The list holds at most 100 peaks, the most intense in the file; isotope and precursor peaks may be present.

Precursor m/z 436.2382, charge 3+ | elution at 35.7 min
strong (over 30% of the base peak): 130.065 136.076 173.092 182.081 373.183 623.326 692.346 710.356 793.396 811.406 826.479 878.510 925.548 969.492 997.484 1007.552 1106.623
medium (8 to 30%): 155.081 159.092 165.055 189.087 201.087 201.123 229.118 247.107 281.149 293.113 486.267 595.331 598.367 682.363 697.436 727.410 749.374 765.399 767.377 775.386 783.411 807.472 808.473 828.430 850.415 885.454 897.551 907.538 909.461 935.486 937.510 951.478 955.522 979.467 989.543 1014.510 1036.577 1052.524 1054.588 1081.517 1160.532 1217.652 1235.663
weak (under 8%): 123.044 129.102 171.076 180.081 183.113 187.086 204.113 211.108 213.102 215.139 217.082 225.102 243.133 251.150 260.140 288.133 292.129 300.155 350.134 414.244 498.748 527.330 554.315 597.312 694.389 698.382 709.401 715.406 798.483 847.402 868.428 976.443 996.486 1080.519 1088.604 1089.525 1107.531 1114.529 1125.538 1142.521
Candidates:
* AEVEALREKVY: 0.99
Modifications: none
Formula: C58H95N15O19
Calculated mass: 1305.6929 Da
Precursor mass error: -0.1 ppm
Explained intensity: 27%
Marked peaks:
136.076 → immonium Y
173.092 → a2
182.081 → y1
201.087 → b2
281.149 → y2
300.155 → b3
414.244 → internal-REK
527.330 → internal-LREK
554.315 → b10-H2O²⁺
694.389 → y5
807.472 → y6
808.473 → y6 isotope
878.510 → y7
989.543 → y8-H2O
1007.552 → y8
1088.604 → y9-H2O
1106.623 → y9
1217.652 → y10-H2O
1235.663 → y10
Probably mixed in: RTDLHSTWQY (3+, m/z 436.21): b3 373.183, b4 486.267, b5 623.326, b6 710.356, b7 811.406, b8 997.484, b9 1125.538

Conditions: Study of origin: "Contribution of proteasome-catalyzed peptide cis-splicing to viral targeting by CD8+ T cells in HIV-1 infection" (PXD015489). Organism(s): Homo sapiens. The sample: strain: C8166; material: T cell line cells; treatment: uninfected; extract: HLA class I-bound peptides (W6/32 immunoprecipitation). These peptides were analyzed without prior protease digestion. The mass spectrometer used for acquisition was Orbitrap Fusion Lumos.